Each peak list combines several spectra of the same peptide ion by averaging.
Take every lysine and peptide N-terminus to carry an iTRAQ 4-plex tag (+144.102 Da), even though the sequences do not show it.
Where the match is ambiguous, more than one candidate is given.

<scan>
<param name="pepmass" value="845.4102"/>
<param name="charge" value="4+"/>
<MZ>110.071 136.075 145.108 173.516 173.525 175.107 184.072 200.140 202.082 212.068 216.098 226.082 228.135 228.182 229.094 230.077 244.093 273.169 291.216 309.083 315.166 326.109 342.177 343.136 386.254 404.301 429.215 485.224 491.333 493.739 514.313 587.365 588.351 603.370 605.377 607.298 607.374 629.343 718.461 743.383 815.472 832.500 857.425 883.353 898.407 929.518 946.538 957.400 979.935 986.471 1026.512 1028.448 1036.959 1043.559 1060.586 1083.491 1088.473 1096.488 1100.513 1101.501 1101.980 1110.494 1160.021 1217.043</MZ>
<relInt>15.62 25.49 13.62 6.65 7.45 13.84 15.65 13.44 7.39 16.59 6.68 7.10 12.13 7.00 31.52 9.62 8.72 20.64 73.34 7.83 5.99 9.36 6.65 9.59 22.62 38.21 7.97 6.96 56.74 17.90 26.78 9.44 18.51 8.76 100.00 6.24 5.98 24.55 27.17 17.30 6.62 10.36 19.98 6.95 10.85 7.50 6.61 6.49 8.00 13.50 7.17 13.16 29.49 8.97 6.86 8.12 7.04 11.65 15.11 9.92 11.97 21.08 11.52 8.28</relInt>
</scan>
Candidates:
- QIQDNNENIDNTDHYNFVNNNLNSLK (99%)
Modified residues: only the fixed ones
Chemical formula: C137[13C]6H220N42[15N]2O51
Calculated mass: 3377.6116 Da
Intensity explained: 83%
Cleavages seen: 20 of 25
Marked peaks: immonium H (110.071); immonium Y (136.075); intact tag (145.108); int. NS-H2O (184.072); int. NI-CO (200.140); int. NS (202.082); int. NT (216.098); int. NI (228.135); int. NN (229.094); int. DN (230.077); int. QD (244.093); b1 (273.169); y1 (291.216); int. LNS (315.166); int. NNL (342.177); int. NNN (343.136); b2 (386.254); y2 (404.301); int. NLNS (429.215); y3 (491.333); b3 (514.313); y4-H2O (587.365); y4-NH3 (588.351); y4 (605.377); b4 (629.343); y5 (718.461); b5 (743.383); y6-NH3 (815.472); y6 (832.500); b6 (857.425); b14 2+ (898.407); y7-NH3 (929.518); y7 (946.538); b15 2+ (979.935); b7 (986.471); b16-NH3 2+ (1028.448); b16 2+ (1036.959); y8-NH3 (1043.559); y8 (1060.586); b8 (1100.513); b8 M+1 (1101.501); b17-NH3 2+ (1101.980); b17 2+ (1110.494); b18 2+ (1160.021); b19 2+ (1217.043)

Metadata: The sample originates from Plasmodium falciparum. The method of fragmentation was HCD.